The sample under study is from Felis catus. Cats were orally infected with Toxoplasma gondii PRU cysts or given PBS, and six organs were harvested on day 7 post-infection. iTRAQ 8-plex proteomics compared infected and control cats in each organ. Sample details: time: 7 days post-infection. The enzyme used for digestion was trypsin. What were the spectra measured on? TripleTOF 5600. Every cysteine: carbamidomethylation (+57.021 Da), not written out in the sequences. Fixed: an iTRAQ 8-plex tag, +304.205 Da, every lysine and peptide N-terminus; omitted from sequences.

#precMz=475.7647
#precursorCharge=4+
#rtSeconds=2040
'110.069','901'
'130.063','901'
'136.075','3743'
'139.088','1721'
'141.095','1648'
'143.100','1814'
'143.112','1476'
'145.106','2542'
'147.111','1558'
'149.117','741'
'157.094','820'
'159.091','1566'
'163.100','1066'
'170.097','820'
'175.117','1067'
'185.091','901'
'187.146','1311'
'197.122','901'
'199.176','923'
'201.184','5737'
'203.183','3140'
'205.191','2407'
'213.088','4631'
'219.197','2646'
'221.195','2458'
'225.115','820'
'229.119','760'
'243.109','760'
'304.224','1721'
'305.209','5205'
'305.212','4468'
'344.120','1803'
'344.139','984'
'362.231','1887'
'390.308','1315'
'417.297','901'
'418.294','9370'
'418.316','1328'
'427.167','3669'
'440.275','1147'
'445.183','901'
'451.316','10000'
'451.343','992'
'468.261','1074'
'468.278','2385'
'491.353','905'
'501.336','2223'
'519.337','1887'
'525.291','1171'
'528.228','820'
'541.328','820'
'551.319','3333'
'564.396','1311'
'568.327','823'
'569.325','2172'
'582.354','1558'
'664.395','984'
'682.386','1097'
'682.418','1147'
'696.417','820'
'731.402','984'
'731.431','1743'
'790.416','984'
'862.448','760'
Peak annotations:
mz,ion
451.316,y1+
582.354,y2+
418.294,b1+
519.337,b2+
731.431,b4+
862.448,b5+
501.336,b2-H2O+
390.308,a1+
491.353,a2+
305.212,cleaved tag
Potential peptides:
#1 ITPDMTLQNMK 0.99
PTMs: only the fixed ones
Elemental formula: C68[13C]14H142N20[15N]2O24S2
Theoretical neutral mass: 1899.0419 Da
Explained intensity: 27%
Backbone bonds with an ion: 6 of 10
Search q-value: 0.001